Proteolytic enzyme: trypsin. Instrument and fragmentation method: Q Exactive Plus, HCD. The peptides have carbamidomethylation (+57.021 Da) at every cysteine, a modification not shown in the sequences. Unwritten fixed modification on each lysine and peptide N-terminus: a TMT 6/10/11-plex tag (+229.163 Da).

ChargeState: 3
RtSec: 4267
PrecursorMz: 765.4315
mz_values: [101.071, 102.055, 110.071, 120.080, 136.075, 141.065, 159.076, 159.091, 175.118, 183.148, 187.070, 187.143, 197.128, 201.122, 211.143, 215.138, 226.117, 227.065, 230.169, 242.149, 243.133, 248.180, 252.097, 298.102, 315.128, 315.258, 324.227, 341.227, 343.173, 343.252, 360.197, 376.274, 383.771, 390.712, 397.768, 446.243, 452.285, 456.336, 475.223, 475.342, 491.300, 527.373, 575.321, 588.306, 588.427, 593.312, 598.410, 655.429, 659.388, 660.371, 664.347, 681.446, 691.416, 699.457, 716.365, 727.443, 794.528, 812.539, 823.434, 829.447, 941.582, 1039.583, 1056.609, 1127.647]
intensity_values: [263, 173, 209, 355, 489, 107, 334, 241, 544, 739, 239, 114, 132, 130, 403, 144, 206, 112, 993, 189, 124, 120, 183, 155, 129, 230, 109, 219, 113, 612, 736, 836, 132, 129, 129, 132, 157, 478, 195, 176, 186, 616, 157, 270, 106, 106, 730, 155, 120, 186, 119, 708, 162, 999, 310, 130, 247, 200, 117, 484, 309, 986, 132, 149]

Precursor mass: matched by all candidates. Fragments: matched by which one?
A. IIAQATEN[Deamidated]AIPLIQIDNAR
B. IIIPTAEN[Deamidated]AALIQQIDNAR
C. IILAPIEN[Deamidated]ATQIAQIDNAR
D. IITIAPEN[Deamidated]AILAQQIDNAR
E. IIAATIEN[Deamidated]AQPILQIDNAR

The answer is E, IIAATIEN[Deamidated]AQPILQIDNAR. Matched fragment ions of the b and y series: 11 for A, 8 for B, 7 for C, 8 for D and 16 for E.

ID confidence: very strong
Fragment assignments:
* 101.071 = Q immonium
* 102.055 = E immonium
* 159.076 = internal N[Deamidated]A-CO
* 175.118 = y1
* 183.148 = internal PI-CO
* 187.070 = internal N[Deamidated]A
* 187.143 = internal TI-CO
* 197.128 = internal TI-H2O
* 211.143 = internal PI
* 215.138 = internal TI
* 226.117 = internal QP
* 230.169 = intact tag
* 242.149 = internal LQ
* 243.133 = internal IE
* 315.128 = internal N[Deamidated]AQ
* 315.258 = a1
* 324.227 = internal PIL
* 343.173 = y3-NH3
* 343.252 = b1
* 360.197 = y3
* 452.285 = internal QPIL
* 456.336 = b2
* 475.223 = y4
* 527.373 = b3
* 575.321 = y10-H2O 2+
* 588.306 = y5
* 598.410 = b4
* 681.446 = b5-H2O
* 699.457 = b5
* 716.365 = y6
* 794.528 = b6-H2O
* 812.539 = b6
* 829.447 = y7
* 941.582 = b7
* 1039.583 = y9
* 1056.609 = b8
* 1127.647 = b9